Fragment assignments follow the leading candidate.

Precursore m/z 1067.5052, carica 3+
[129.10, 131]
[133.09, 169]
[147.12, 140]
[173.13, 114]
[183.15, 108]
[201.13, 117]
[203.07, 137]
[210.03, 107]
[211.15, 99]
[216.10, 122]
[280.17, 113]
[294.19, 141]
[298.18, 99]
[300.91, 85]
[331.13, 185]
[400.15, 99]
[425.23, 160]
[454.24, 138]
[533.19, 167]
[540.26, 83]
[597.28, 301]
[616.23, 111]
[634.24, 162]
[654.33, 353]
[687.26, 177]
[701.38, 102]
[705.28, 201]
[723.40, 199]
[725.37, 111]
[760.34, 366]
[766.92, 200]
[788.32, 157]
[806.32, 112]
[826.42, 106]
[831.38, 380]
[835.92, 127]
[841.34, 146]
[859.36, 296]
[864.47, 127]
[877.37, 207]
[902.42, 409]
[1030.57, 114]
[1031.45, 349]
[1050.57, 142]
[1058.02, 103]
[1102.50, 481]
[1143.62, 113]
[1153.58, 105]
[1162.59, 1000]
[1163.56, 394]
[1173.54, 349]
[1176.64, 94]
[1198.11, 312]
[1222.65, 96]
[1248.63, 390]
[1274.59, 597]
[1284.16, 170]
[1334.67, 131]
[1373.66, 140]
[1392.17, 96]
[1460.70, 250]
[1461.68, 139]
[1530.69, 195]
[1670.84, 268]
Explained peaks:
1162.59  y23^2
1274.59  y12
1102.50  y10
902.42  y8
1248.63  y25^2
831.38  y7
760.34  y6
1173.54  y11
1031.45  y9
1198.11  y24^2
597.28  y5
859.36  b9-H2O
1670.84  y16
1460.70  y14
877.37  b9
705.28  b7
1530.69  b16
331.13  DSQ internal
687.26  b7-H2O
1284.16  y26^2
533.19  b5
634.24  b6
425.23  y3
788.32  b8-H2O
294.19  y2
147.12  y1
1373.66  y13
454.24  PNGGK internal
203.07  b2
129.10  y1-H2O
1334.67  y27^2
835.92  y16^2
216.10  SQ internal
201.13  LS internal
173.13  LS-CO internal
280.17  PLS-H2O internal
806.32  b8
616.23  b6-H2O
183.15  PL-CO internal
1153.58  y23-H2O^2
400.15  b4-H2O
298.18  PLS internal
211.15  PL internal
1392.17  y28^2
540.26  y4
Best candidate: SDSQDTATAPNGGKAEPLSVTAAEAAYGDMFK (90%)
Elemental formula: C135H210N36O52S
Calculated mass: 3199.4616 Da
Error: +10.1 ppm
Intensity explained: 78%
Cleavages seen: 22 of 31
Protein: peptidylprolyl isomerase (BTBSAS_90081, A0A1D2KYS8)
Residues the ladder does not order: S1-D2, S3-Q4, P10-E16, P17-L18

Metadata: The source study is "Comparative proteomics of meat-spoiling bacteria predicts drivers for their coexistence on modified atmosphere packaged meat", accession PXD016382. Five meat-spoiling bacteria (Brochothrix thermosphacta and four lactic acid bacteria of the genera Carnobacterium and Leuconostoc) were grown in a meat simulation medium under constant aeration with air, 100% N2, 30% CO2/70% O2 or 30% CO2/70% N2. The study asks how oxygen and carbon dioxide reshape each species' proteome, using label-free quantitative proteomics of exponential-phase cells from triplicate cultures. Sample conditions: material: bacterial cells; medium: meat simulation medium; time: exponential growth phase. Cleaved with trypsin. For these measurements the instrument was Q Exactive HF-X and fragmentation was done by HCD.